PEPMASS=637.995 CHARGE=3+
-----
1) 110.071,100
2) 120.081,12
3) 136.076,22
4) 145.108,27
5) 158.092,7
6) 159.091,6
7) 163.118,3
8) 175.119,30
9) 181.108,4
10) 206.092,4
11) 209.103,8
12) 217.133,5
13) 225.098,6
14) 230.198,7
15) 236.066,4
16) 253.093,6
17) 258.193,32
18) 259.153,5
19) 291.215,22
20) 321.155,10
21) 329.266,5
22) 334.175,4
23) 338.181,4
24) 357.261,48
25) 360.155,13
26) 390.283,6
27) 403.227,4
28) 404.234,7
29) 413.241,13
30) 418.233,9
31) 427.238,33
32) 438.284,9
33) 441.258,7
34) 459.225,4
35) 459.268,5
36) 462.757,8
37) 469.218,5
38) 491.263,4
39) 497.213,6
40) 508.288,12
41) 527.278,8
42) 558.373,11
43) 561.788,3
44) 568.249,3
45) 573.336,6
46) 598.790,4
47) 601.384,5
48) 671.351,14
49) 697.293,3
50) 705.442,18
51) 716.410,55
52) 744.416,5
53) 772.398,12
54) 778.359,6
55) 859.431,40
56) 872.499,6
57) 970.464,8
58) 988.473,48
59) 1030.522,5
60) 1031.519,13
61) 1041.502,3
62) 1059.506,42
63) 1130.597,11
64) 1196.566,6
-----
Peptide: (itraq4)-LVPFDHAESTYGLYR
Estimated confidence: near certain, 99%
PTMs: an iTRAQ 4-plex tag on the N-terminus | Molecular formula: C86[13C]3H130N21[15N]O25 | Calculated mass: 1910.9648 Da | Backbone bonds with an ion: 12 of 14 | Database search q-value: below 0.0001 | Residues whose order the peaks leave open: P3-F4, G12-L13
Peak labels:
- Imm-H, 110.071
- Imm-F, 120.081
- Imm-Y, 136.076
- intact tag, 145.108
- y1-NH3, 158.092
- y1, 175.119
- internal HA-CO, 181.108
- internal HA, 209.103
- internal DH-CO, 225.098
- a1, 230.198
- internal DH, 253.093
- b1, 258.193
- y2-NH3, 321.155
- a2, 329.266
- internal YGL, 334.175
- y2, 338.181
- b2, 357.261
- internal PFD, 360.155
- b6-H2O(2+), 418.233
- b6(2+), 427.238
- internal VPFD, 459.225
- b7(2+), 462.757
- y4-NH3, 491.263
- internal PFDH, 497.213
- y4, 508.288
- b8(2+), 527.278
- b9-H2O(2+), 561.788
- internal PFDHA, 568.249
- y10(2+), 598.790
- b4, 601.384
- y5, 671.351
- internal PFDHAE, 697.293
- b5, 716.410
- y6, 772.398
- y13(2+), 778.359
- y7, 859.431
- y8-H2O, 970.464
- y8, 988.473
- y9-H2O, 1041.502
- y9, 1059.506
- y10, 1196.566

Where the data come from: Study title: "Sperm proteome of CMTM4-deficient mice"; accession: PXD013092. Taxonomy: Mus musculus. The sample: material: sperm; itraq mix: Cmtm4 knockout and wild type. Cleaved with trypsin. Run on Q Exactive.